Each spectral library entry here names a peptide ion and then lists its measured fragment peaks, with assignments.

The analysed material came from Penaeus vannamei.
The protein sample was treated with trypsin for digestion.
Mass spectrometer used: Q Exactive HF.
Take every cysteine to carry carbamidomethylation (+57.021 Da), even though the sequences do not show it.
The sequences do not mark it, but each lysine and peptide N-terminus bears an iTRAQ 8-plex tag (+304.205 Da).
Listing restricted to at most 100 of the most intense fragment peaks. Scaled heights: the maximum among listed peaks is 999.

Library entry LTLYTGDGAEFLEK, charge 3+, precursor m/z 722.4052
101.071; 54 int GA-CO
102.055; 163 Imm-E
103.055; 50
110.071; 247
129.066; 70 int GA
129.102; 65
130.065; 58
136.076; 542 Imm-Y
139.087; 61
141.093; 121
143.101; 193
143.110; 72
145.099; 239
145.110; 65
147.110; 120
149.117; 72
156.077; 49
157.097; 58
158.081; 58
159.091; 85
159.104; 53
160.088; 67
161.110; 50
163.097; 56
163.111; 113
173.055; 58 int GD
173.128; 58
175.119; 136
188.110; 49
201.087; 81 int AE
201.122; 51
201.182; 509
203.183; 169
205.190; 77
215.139; 62 int TL
219.192; 570
221.194; 157
223.201; 68
230.076; 80 int GDG
233.164; 150 int FL-CO
243.134; 49 int LE
249.123; 80 int EF-CO
253.079; 182
258.109; 65 int GAE
261.159; 87 int FL
274.103; 63 int TGD
277.118; 60 int EF
288.202; 132
305.209; 266
323.217; 67
331.124; 125 int TGDG
344.162; 72
398.249; 60
404.277; 79
418.294; 469 b1
436.245; 63
440.269; 62
448.773; 91
450.311; 49
451.315; 999 y1
461.297; 58
468.276; 81
494.188; 49
501.330; 93 b2-H2O
506.769; 92
507.277; 106
508.335; 55
513.196; 49
519.343; 188 b2
525.792; 70
554.301; 117
562.349; 246 y2-H2O
563.315; 96
563.810; 93
564.398; 53
579.361; 62
580.359; 872 y2
583.300; 55
590.814; 58
598.821; 61
614.415; 103 b3-H2O
632.426; 456 b3
634.369; 113
654.344; 49
691.371; 60
693.445; 437 y3
733.446; 107
795.491; 410 b4
840.513; 233 y4
875.482; 84
878.519; 49 b5-H2O
896.542; 147 b5
897.533; 56
969.555; 67 y5
1001.519; 55
1068.585; 121 b7
1125.611; 197 b8
1140.593; 55
1196.647; 139 b9
1325.685; 268 b10
Confidence: confident

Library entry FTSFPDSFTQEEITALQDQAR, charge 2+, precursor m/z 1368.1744
136.076; 25
139.087; 85
141.093; 84
143.101; 142
143.110; 74
145.100; 295
145.110; 43
147.110; 79
149.116; 78
157.097; 28
158.093; 41 y1-NH3
159.104; 31
161.110; 27
163.111; 101
175.119; 250 y1
201.182; 244
203.183; 90
204.085; 25
205.190; 73
213.087; 29 int PD
219.192; 185
221.195; 55
223.201; 45
244.093; 27 int QD
246.157; 67 y2
253.079; 77
300.118; 24 int PDS
304.227; 59
305.209; 191
339.177; 30
356.205; 46 y3-H2O
357.185; 55 y3-NH3
374.214; 773 y3
376.247; 30
404.162; 55
422.173; 33
424.283; 286 a1
451.265; 64
452.277; 999 b1
472.214; 36 y4-NH3
489.242; 138 y4
509.297; 109
525.331; 60 a2
535.315; 203 b2-H2O
552.326; 24
553.326; 302 b2
578.320; 37
596.332; 52
600.271; 44 y5-NH3
604.337; 88
610.347; 25
612.364; 100 a3
617.301; 169 y5
621.347; 25
622.347; 356 b3-H2O
639.356; 40
640.358; 493 b3
730.385; 168 y6
741.423; 116
757.415; 29
758.429; 37
759.431; 388 a4
769.416; 375 b4-H2O
786.424; 40
787.427; 474 b4
801.420; 157 y7
902.470; 260 y8
998.515; 27 y9-NH3
999.507; 283 b6
1015.556; 154 y9
1068.535; 24 b7-H2O
1086.538; 45 b7
1144.597; 147 y10
1205.616; 24 a8
1233.612; 47 b8
1273.639; 103 y11
1334.649; 26 b9
1346.654; 38
1359.170; 93 parent-H2O++
1384.683; 31 y12-NH3
1401.696; 63 y12
1462.708; 26 b10
1502.745; 123 y13
1591.759; 31 b11
1649.818; 52 y14
1720.802; 54 b12
1736.850; 256 y15
1833.885; 30 b13
1834.853; 30 y16-NH3
1851.901; 34
1852.863; 26
1930.941; 29
1931.922; 38 y17-NH3
1948.915; 377 y17
1950.897; 84
2095.996; 73 y18
2183.033; 57 y19
2284.062; 93 y20
2414.118; 25
2431.128; 105
Confidence: confident